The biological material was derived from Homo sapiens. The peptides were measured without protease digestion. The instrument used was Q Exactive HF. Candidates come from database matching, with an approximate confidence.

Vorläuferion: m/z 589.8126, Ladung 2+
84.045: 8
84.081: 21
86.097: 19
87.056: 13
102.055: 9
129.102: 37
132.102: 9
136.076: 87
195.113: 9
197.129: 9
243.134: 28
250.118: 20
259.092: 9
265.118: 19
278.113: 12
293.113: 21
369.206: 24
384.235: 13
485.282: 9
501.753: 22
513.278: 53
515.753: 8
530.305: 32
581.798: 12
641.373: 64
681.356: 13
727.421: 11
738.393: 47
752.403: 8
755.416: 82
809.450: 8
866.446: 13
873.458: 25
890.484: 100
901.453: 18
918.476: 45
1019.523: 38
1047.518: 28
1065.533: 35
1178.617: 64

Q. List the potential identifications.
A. RLNEKNYEL - near certain, 99%

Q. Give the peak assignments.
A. 132.102 [y1], 384.235 [b3], 513.278 [b4], 641.373 [b5], 755.416 [b6], 918.476 [b7], 1047.518 [b8], 243.134 [y2-H2O], 738.393 [b6-NH3], 369.206 [b6-H2O++], 901.453 [b7-NH3], 515.753 [b8-NH3++], 485.282 [a4], 727.421 [a6], 890.484 [a7], 1019.523 [a8], 1178.617 [parent], 250.118 [internal-NY-CO], 265.118 [internal-YE-CO], 278.113 [internal-NY], 293.113 [internal-YE], 84.045 [E-H2O immonium], 84.081 [K-NH3 immonium], 86.097 [L/I immonium], 87.056 [N immonium], 102.055 [E immonium], 136.076 [Y immonium]

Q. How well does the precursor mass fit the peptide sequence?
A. The computed m/z is 589.8118; the error is therefore +1.3 ppm.